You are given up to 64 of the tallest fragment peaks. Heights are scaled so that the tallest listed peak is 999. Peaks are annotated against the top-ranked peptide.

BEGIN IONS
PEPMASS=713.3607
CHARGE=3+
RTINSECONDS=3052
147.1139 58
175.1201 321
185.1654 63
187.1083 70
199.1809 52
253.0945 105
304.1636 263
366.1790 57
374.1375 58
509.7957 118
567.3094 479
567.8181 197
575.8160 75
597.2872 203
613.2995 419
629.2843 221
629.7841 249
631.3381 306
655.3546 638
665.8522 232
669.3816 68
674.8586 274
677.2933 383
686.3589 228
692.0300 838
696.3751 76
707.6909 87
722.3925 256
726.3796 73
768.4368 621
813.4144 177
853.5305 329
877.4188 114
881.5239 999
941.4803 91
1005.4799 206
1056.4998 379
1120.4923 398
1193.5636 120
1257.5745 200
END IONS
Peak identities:
* 175.12 = y1+ +R
* 304.16 = y2+ +E
* 677.29 = y5+ +PM(+15.99)E
* 877.42 = y7+ +SL
* 1005.48 = y8+ +Q
* 1120.49 = y9+ +D
* 1257.57 = y10+ +H
* 629.28 = y10++
* 655.35 = b6+
* 768.44 = b7+ +I
* 881.52 = b8+ +I
* 509.80 = b9++ +H
* 567.31 = b10++ +D
* 631.34 = b11++ +Q
* 674.86 = b12++ +S
* 613.30 = y5-CH4SO+
* 726.38 = y6-CH4SO+
* 813.41 = y7-CH4SO+
* 1056.50 = y9-CH4SO+
* 1193.56 = y10-CH4SO+
* 597.29 = y10-CH4SO++
* 665.85 = b12-H2O++
* 722.39 = b13-H2O++
* 853.53 = a8+
* 692.03 = parent-CH4SO+++
* 707.69 = parent-NH3+++
* 253.09 = int(HD)
* 366.18 = int(IHD)
* 374.14 = int(PM(+15.99)E)
* 629.78 = y10++ isotope
ID: RAALNEIIHDQSLPM(+15.99)EER
Certainty: confident
Mods: oxidation on M15 | Calculated mass: 2137.0586 Da | Error: +0.8 ppm | Share of listed intensity explained: 90% | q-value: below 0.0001 | From protein: Small ribosomal subunit protein uS14 (rpsN, A1B040) | Taxon: Paracoccus denitrificans | Precursor neutral mass: 2137.060 Da | Residues whose order the peaks leave open: R1-E6, P14-E16

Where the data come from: The biological material was derived from Paracoccus denitrificans PD1222. Mid-exponential cells in minimal medium with succinate or glycolate; SDS lysis with heat and sonication, TCEP reduction, iodoacetamide alkylation, SP3 cleanup, trypsin digestion, C18 desalting; LC-MS/MS on Q Exactive. Sample conditions: strain: PD1222; material: cells; time: mid-exponential phase; extract: SDS lysate, tryptic peptides (SP3). The enzyme used for digestion was trypsin. These spectra were measured on Q Exactive.